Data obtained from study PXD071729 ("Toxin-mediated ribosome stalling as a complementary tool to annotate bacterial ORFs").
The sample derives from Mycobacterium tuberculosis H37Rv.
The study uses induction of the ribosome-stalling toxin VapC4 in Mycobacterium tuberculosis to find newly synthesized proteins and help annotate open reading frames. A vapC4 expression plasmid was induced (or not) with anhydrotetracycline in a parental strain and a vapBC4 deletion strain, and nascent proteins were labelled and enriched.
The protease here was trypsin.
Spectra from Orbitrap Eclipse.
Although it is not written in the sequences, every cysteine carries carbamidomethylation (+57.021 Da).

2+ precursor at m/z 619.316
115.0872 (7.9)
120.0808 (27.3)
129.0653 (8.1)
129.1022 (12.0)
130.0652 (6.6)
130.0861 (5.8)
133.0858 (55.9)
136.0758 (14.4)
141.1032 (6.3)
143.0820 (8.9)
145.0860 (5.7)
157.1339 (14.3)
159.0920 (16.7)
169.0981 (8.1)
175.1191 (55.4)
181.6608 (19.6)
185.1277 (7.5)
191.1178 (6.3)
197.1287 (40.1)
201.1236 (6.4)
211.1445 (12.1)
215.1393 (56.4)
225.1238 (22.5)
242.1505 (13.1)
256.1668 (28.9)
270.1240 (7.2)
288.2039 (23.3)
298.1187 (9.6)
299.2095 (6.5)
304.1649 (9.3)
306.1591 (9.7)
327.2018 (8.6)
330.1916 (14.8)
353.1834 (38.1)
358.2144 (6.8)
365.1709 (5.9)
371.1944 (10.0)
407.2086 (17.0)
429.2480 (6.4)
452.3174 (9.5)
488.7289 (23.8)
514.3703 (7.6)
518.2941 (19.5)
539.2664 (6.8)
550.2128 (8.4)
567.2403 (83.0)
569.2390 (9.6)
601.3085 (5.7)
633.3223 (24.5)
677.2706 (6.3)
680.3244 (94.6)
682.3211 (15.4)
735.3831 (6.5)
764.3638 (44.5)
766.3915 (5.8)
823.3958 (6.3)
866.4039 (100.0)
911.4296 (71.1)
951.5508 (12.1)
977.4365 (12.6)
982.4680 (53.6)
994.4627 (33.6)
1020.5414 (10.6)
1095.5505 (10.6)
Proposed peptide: AALAFMDTELR (99%)
Calculated monoisotopic mass: 1236.6173 Da | Explained intensity: 30% | Bond coverage: 8 of 10 | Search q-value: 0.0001
Peaks accounted for: y7 911.4296; y1 175.1191; y8 982.4680; y6 764.3638; b3 256.1668; imm(F) 120.0808; y5 633.3223; y2 288.2039; y4 518.2941; y9 1095.5505; b2 143.0820; b4 327.2018; a2 115.0872; a4 299.2095
Likely also present: ELQWLCTMR/2 at m/z 618.80, with y2 306.1591; b3 371.1944; y3 407.2086; y4 567.2403; y5 680.3244; y6 866.4039; y7 994.4627